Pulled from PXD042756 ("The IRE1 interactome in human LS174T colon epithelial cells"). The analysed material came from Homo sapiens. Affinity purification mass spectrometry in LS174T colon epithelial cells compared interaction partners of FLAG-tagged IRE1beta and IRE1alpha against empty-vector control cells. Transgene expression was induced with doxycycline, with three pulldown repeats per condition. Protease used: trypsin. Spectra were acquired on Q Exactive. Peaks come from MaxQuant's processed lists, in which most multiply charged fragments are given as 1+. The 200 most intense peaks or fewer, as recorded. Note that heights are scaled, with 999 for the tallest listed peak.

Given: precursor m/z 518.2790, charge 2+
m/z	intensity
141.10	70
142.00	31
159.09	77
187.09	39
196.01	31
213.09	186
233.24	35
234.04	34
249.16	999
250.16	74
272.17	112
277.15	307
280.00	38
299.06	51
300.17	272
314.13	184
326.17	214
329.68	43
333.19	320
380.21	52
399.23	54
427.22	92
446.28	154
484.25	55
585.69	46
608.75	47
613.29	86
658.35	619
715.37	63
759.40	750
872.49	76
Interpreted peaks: y2 = 333.19, y3 = 446.28, y5 = 658.35, y5++ = 329.68, y6 = 759.40, y6++ = 380.21, y7 = 872.49, b2 = 277.15, a2 = 249.16, int PD = 213.09, int LW-CO = 272.17, int LW = 300.17, int TPD = 314.13, int PDL = 326.17, int LTPD = 427.22, Imm-W = 159.09, a2 M+1 = 250.16
Shortlist: {"YLTPDLWK": "98%"}
Formula: C51H74N10O13 | Mass error: -0.2 ppm | Bonds covered: 5 of 7 | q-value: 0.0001 | From protein: Small ribosomal subunit protein uS5 (RPS2, P15880) | Protein's organism: Homo sapiens | Measured neutral mass: 1034.543 Da | Specificity: one end was not made by the enzyme | Stretches of unproven order: P4-D5, W7-K8